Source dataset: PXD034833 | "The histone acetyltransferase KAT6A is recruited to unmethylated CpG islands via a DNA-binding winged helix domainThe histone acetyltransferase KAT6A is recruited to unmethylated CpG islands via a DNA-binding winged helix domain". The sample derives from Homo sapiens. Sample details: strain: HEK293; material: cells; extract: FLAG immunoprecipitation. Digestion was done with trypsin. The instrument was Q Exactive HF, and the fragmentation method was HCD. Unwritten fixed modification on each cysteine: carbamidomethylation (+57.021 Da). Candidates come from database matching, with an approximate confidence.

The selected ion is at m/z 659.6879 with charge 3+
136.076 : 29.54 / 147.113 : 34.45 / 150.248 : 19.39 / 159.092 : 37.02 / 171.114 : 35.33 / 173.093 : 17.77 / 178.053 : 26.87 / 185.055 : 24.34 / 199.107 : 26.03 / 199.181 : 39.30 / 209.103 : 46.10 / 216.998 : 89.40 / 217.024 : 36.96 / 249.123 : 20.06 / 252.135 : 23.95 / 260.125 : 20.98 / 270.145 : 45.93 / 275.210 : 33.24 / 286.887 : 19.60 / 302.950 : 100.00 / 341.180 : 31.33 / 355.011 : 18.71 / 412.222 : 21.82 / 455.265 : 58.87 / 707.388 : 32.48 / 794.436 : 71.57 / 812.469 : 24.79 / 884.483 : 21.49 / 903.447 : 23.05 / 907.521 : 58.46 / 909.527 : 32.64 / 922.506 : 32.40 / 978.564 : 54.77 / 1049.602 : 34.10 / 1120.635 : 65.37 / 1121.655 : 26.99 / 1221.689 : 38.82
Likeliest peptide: ATPGIKDSSAALATSTSLSAK
Chance of being right: 0.85
Competing matches: none close
Mods: none | Theoretical neutral mass: 1976.0426 Da | Mass error: -0.4 ppm | Matched intensity: 27% | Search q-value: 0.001 | Protein's organism: Homo sapiens | Precursor neutral mass: 1976.042 Da | Stretches of unproven order: A1-T2, G4-S9, L12-A13, T14-A20
Fragment matches: {"y1": 147.11, "y8": 794.44, "y10": 978.56, "y11": 1049.60, "y12": 1120.64, "b2": 173.09, "b3": 270.15, "b3-H2O": 252.14, "internal ATS": 260.13}